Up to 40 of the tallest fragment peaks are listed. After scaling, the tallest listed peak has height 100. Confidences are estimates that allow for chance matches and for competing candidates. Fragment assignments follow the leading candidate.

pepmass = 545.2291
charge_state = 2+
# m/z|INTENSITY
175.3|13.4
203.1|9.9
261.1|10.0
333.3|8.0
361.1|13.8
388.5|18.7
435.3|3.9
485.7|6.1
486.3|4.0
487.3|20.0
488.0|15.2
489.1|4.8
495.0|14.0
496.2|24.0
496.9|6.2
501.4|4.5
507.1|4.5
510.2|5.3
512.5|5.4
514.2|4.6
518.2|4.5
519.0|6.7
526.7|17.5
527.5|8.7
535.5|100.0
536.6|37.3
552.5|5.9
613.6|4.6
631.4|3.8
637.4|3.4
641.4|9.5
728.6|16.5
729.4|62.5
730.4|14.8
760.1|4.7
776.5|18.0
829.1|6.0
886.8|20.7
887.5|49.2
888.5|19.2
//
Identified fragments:
  388.5 y3 +GRR
  729.4 y6 +SSS(+79.97)
  887.5 y8 +AS
  203.1 b2 +MA
  361.1 b4 +AS
  535.5 b6 +SS
  631.4 y6-H3PO4
  333.3 a4
  175.3 y1 or a2
  496.2 precursor-H3PO4++
  730.4 y6 isotope
  888.5 y8 isotope
Putative IDs: {"MAASSSS(+79.97)GRR": 0.35, "MAASS(+79.97)SSGRR": 0.30, "MAASSS(+79.97)SGRR": 0.15, "MAAS(+79.97)SSSGRR": 0.05}
Same sequence; the site is what is uncertain.
Source protein: Disease resistance protein RPP5 (RPP5, F4JNB7) | Location: 1-10 | Organism: Arabidopsis thaliana | Observed mass: 1088.444 Da

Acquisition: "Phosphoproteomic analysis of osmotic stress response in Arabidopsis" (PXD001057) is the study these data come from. The specimen is from Arabidopsis thaliana. The sample: strain: Columbia-0; genotype: wild type; time: 10 d growth, 5 min treatment; medium: modified Murashige and Skoog liquid medium with 1% sucrose; extract: soluble fraction, phosphopeptides enriched by TiO2; fraction: SCX fraction 5. Acquired on LTQ Orbitrap. Fragment tolerance: 0.5 m/z.